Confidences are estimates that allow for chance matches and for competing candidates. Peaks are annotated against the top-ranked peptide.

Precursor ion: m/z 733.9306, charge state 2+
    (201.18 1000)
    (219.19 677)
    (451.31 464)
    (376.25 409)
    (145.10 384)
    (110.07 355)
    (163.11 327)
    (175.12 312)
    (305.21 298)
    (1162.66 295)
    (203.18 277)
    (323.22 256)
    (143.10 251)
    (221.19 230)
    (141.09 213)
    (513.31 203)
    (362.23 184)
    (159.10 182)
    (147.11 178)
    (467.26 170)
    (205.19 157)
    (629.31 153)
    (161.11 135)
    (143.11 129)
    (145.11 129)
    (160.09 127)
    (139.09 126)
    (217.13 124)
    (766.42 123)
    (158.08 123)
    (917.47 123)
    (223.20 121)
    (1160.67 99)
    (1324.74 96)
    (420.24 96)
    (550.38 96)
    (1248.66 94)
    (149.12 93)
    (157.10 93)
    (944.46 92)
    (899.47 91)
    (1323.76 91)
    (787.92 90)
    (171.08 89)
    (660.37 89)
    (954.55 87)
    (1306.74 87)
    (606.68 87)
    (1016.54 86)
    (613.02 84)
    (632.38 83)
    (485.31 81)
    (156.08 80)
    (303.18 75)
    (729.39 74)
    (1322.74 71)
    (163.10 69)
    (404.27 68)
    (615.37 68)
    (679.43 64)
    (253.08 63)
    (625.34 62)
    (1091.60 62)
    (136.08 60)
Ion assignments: 451.31 = y1 +K[+304.2054], 550.38 = y2 +V, 679.43 = y3 +E, 954.55 = y5 +FQ, 1091.60 = y6 +H, 376.25 = b1 +[+304.2054]-A, 513.31 = b2 +H, 660.37 = b3 +F, 917.47 = b5 +QE, 1016.54 = b6 +V, 899.47 = b5-H2O, 485.31 = a2, 632.38 = a3, 110.07 = immonium H
Match: [+304.2054]-AHFQEVK[+304.2054] (confidence 0.99)
PTMs: an iTRAQ 8-plex tag on the N-terminus and an iTRAQ 8-plex tag on K7 | Formula: C53[13C]14H107N17[15N]2O17 | Explained intensity: 21% | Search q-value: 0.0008 | Protein: Putative titin isoform X4 (C7M84_016131, A0A423SNU7) | Location: 1721-1727 | Observed mass: 1465.847 Da | Stretches of unproven order: none

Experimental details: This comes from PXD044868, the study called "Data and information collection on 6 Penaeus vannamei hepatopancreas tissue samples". Sample origin: Penaeus vannamei. Conditions of this sample: material: hepatopancreas; treatment: white spot syndrome virus infection; time: 12 h post infection. Proteolysis: trypsin. Measured on Q Exactive HF.